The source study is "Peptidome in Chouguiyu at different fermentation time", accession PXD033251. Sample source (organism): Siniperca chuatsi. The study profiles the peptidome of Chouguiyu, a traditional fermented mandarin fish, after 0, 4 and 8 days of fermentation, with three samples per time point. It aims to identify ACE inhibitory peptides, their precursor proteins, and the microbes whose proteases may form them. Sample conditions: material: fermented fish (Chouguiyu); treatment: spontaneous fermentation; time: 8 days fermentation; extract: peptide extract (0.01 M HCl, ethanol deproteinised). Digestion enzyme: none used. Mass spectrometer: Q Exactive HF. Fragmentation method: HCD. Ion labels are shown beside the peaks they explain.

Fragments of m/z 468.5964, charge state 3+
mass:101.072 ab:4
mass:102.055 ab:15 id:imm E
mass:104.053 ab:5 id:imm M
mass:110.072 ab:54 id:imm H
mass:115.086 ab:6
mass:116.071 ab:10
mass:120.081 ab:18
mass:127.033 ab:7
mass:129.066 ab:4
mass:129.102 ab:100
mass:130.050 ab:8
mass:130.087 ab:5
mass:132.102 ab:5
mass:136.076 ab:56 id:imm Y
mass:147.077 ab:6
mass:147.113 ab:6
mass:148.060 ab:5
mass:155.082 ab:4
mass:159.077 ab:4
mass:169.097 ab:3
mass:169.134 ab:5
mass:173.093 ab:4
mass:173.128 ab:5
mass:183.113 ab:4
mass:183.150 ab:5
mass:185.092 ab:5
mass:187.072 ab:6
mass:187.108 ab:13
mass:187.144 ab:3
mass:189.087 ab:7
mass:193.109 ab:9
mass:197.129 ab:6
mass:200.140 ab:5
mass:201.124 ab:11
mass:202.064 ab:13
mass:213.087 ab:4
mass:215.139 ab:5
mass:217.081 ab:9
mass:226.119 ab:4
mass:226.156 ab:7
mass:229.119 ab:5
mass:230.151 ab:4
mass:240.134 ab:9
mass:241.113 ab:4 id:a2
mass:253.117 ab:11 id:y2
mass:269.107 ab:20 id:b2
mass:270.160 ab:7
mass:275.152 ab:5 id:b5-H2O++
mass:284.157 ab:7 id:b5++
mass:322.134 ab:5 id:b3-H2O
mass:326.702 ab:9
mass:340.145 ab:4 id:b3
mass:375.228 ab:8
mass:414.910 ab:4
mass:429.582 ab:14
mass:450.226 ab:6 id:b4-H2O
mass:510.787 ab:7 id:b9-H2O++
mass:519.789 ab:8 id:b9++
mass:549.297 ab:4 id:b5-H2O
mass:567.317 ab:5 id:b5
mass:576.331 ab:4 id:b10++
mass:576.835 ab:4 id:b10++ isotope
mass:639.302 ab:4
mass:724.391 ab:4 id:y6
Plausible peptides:
- HMAKVLTKEIYA [99%]
Modifications: none
Elemental formula: C64H106N16O17S
Calculated mass: 1402.7643 Da
Precursor error: +2.2 ppm
Share of listed intensity explained: 37%
Cleavages seen: 6 of 11
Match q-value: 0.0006
Precursor neutral mass: 1402.767 Da
Order not shown by the fragments: H1-M2, K4-V5, T7-E9, Y11-A12